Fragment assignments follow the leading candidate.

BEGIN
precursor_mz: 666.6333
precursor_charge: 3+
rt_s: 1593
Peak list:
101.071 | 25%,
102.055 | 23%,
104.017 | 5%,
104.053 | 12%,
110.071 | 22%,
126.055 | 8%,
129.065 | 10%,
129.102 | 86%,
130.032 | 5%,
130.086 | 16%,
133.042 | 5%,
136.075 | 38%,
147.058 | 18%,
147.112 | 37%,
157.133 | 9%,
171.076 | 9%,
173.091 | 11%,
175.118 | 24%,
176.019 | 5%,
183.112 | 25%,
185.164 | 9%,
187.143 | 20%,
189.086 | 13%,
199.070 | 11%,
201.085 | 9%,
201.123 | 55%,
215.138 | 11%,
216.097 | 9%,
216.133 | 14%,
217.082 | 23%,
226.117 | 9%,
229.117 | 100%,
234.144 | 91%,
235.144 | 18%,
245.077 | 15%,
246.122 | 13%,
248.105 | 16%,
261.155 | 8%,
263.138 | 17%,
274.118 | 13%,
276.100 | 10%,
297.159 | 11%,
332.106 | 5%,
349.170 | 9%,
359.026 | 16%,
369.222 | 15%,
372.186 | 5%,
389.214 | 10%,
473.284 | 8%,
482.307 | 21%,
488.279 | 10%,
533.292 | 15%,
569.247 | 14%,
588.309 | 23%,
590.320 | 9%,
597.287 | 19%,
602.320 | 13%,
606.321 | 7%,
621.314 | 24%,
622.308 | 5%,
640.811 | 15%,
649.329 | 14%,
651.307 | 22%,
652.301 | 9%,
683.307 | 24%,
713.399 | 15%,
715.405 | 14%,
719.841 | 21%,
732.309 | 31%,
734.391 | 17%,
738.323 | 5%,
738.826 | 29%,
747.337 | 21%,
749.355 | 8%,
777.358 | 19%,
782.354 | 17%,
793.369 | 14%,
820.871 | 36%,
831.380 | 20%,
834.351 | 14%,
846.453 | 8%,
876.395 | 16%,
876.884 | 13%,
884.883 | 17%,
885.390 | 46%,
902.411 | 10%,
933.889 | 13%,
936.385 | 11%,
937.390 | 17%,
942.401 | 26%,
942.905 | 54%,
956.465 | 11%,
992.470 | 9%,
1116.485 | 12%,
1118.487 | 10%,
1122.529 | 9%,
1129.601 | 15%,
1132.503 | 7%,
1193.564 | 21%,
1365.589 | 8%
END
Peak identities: b2 (229.117), y2 (234.144), y1-18 (129.102), a2 (201.123), y18^2+ (942.905), y17^2+ (885.390), y1 (147.112), y16^2+ (820.871), E immonium (102.055), y14^2+ (719.841), y11 (1193.564), y11^2+ (597.287), y15^2+ (777.358), y1-17 (130.086), y17-18^2+ (876.395), y12^2+ (640.811), y5 (533.292), y7 (793.369), y2-18 (216.133), y17-17^2+ (876.884), y18-18^2+ (933.889), M immonium (104.053), y3-18^2+ (173.091), y10 (1122.529), internal-DES (332.106)
Candidate: IDESDGTSANSKMEGLESK
Probability: 0.90
Alternative assignments: none in contention
Theoretical neutral mass: 1996.8895 Da; Precursor error: -5.7 ppm; Matched intensity: 42%; From protein: Cylicin-1 (CYLC1, P35663); Protein positions: 558-576

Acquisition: Sample species: Homo sapiens. The sample: material: ejaculated spermatozoa. The peptides come from proteins digested with trypsin. For these spectra the fragmentation method was HCD.